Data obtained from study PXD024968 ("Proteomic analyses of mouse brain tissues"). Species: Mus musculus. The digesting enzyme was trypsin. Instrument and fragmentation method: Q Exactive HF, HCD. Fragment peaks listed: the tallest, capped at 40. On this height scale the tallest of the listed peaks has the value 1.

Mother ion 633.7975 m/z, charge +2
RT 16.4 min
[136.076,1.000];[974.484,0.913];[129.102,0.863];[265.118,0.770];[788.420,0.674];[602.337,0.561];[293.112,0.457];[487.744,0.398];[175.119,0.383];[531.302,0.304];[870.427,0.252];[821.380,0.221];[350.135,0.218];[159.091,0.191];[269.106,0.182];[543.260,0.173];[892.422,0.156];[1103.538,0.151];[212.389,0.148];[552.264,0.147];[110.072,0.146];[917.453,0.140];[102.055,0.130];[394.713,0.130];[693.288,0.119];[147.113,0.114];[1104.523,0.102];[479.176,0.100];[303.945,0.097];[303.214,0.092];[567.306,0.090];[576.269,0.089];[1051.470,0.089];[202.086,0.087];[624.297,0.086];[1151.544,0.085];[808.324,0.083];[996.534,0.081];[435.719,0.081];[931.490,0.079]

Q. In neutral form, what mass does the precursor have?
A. 1265.580 Da [(m/z − 1.00728) × 2].

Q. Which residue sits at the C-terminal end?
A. Residue: arginine (R).

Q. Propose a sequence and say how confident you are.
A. YEGEWANNKR
Match probability: 99%

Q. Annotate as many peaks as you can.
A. Imm-E (102.055); Imm-Y (136.076); Imm-W (159.091); y1 (175.119); a2 (265.118); b2 (293.112); y2 (303.214); b3 (350.135); y6++ (394.713); b4 (479.176); y8++ (487.744); y4 (531.302); y9-H2O++ (543.260); y9++ (552.264); y5 (602.337); y6 (788.420); y7 (917.453); y8 (974.484); y9 (1103.538)